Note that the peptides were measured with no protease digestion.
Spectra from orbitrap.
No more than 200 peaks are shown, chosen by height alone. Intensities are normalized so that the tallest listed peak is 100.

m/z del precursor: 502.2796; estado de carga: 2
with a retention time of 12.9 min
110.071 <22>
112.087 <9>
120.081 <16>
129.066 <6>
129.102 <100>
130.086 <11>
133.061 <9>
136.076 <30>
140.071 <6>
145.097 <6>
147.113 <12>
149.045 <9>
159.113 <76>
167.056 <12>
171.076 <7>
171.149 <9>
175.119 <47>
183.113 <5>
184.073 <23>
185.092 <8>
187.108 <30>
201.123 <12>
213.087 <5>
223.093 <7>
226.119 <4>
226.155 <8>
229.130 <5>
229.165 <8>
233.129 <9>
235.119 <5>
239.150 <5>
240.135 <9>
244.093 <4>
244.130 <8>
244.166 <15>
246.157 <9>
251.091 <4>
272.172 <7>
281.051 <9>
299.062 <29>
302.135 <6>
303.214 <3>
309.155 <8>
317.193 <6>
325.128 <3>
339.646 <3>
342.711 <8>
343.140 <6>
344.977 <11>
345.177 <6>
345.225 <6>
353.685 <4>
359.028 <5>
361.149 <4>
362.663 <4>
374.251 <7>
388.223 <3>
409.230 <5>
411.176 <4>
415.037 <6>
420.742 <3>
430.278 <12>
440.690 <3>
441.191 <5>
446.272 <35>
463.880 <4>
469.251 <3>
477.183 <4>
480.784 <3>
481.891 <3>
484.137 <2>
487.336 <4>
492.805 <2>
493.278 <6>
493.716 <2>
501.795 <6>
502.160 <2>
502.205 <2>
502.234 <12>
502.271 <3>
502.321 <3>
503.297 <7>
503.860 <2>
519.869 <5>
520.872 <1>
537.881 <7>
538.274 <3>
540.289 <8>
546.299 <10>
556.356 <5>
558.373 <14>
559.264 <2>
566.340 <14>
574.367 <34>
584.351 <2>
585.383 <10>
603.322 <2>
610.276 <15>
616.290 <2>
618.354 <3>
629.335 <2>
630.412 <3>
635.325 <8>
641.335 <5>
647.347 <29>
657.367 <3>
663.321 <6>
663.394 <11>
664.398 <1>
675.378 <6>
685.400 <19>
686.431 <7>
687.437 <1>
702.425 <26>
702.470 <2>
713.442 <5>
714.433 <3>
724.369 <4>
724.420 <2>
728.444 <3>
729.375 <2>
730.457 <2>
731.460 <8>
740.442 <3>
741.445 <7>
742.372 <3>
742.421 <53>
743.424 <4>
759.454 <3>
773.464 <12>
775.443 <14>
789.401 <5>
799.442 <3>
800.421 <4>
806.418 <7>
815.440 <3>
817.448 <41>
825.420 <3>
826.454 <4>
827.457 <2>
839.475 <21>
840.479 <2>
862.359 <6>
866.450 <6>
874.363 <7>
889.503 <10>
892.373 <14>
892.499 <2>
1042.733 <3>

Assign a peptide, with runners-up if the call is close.
SVDQKTVAR
Match confidence: secure, 99%

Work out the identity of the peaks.
y1 +R	175.12
y2 +A	246.16
y3 +V	345.23
y4 +T	446.27
y5 +K	574.37
y6 +Q	702.43
y7 +D	817.45
y7^2	409.23
b2 +SV	187.11
b3 +D	302.14
y2-NH3	229.13
y5-H2O	556.36
y6-NH3	685.40
y6-H2O^2	342.71
y7-H2O	799.44
y7-NH3	800.42
a2	159.11
prec-H2O^2	493.28
imm. R-NH3	112.09

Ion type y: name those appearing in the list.
y1, y2, y3, y4, y5, y6 and y7.

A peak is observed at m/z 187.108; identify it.
The ion observed at m/z 187.108 is b2. It represents the first 2 residues (SV), charge 1+.